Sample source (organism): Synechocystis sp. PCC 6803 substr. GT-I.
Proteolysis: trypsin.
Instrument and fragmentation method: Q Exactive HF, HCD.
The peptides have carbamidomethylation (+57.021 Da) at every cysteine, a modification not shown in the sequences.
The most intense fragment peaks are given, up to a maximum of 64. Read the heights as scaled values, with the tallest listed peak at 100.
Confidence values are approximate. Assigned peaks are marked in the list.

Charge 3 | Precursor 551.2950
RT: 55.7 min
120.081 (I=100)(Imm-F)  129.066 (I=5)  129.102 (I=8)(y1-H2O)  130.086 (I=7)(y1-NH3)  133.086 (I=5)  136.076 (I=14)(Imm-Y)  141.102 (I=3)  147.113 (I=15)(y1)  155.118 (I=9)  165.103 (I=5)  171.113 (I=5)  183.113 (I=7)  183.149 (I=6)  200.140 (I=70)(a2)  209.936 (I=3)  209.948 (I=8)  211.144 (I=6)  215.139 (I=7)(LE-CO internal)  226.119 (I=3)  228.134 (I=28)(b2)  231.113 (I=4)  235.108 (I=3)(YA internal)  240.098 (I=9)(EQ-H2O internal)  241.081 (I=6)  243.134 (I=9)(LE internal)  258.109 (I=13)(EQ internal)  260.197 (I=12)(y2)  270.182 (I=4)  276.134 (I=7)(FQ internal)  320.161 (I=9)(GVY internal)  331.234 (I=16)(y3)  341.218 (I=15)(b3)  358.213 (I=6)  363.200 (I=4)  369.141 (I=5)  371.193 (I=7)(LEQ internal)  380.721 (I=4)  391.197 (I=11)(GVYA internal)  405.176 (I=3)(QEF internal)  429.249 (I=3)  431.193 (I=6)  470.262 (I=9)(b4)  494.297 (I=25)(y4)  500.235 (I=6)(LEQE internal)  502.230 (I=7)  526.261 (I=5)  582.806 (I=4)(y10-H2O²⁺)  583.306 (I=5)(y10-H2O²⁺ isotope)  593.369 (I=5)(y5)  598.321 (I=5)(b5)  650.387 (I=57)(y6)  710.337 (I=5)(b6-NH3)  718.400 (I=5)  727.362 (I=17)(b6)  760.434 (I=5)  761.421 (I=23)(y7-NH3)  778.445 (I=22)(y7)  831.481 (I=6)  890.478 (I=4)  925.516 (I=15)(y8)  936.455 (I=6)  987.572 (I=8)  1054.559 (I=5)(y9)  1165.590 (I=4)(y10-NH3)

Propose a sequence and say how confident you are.
1) NILEQEFQGVYALK: confident

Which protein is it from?
Circadian clock oscillator protein KaiB1 (kaiB1, P74645), residues 30 to 43.